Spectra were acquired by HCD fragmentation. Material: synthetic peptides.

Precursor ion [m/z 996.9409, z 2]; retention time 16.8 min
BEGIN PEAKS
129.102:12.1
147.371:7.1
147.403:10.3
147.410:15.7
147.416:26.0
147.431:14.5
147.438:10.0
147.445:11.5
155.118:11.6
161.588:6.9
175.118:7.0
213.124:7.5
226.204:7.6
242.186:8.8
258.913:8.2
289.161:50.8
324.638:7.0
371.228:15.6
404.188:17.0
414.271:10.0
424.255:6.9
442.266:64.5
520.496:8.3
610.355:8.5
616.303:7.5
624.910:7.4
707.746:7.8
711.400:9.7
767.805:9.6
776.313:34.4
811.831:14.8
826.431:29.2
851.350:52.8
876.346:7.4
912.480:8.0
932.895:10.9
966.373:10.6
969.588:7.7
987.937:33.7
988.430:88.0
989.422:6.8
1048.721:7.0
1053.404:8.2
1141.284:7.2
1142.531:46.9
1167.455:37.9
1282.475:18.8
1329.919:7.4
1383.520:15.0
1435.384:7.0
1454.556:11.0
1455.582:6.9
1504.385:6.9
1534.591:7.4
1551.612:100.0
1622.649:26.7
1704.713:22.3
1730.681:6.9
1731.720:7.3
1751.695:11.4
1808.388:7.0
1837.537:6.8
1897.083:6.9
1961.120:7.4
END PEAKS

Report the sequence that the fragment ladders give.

Precursor record: m/z 996.9409 | charge 2+ | neutral mass 1991.867 Da.

From the C-terminus, the y series, with water plus one proton (19.018) as its origin:
y1 175.118: +156.100 = R
y2 289.161: +114.043 = N
y3 404.188: +115.027 = D
y 851.350: +447.162 = a stretch of undetermined residues
y 966.373: +115.023 = D
y 1053.404: +87.031 = S
y 1167.455: +114.051 = N
y 1282.475: +115.020 = D
y 1383.520: +101.045 = T
y 1454.556: +71.036 = A
y 1551.612: +97.056 = P
y 1622.649: +71.037 = A
y 1751.695: +129.046 = E
Mass difference, last y ion to MH+: 241.18 = possibly K + L/I

Series: b; read from: N-terminus; start: a proton (1.007):
b2 242.186: +241.179 = possibly K + L/I
b3 371.228: +129.042 = E
b4 442.266: +71.038 = A
b6 610.355: +168.089 = possibly A + P
b7 711.400: +101.045 = T
b8 826.431: +115.031 = D
b 1142.531: +316.100 = a stretch of undetermined residues
b 1704.713: +562.182 = a stretch of undetermined residues
Taking water and the last b ion from MH+ leaves 270.15 = possibly N + R

Putting the steps together: (241.179 Da)EAPATDNSD(447.162 Da)DNR. This is not a full sequence.

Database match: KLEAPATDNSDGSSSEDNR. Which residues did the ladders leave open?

Gap 241.179 -> KL (241.179)
Gap 447.162 -> GSSSE (447.160)
Whole peptide: calculated 1991.867 Da, measured 1991.867.

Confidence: 0.99
Peak labels: y1 (175.118); b2 (242.186); y2 (289.161); b3 (371.228); y3 (404.188); a4 (414.271); b4-H2O (424.255); b4 (442.266); b6 (610.355); b7 (711.400); y15-NH3²⁺ (767.805); y15²⁺ (776.313); y16²⁺ (811.831); b8 (826.431); y8 (851.350); y17²⁺ (876.346); y18²⁺ (932.895); y9 (966.373); parent-H2O²⁺ (987.937); parent-NH3²⁺ (988.430); y10 (1053.404); b11 (1142.531); y11 (1167.455); y12 (1282.475); y13 (1383.520); y14 (1454.556); y15-NH3 (1534.591); y15 (1551.612); y16 (1622.649); b17 (1704.713); y17 (1751.695)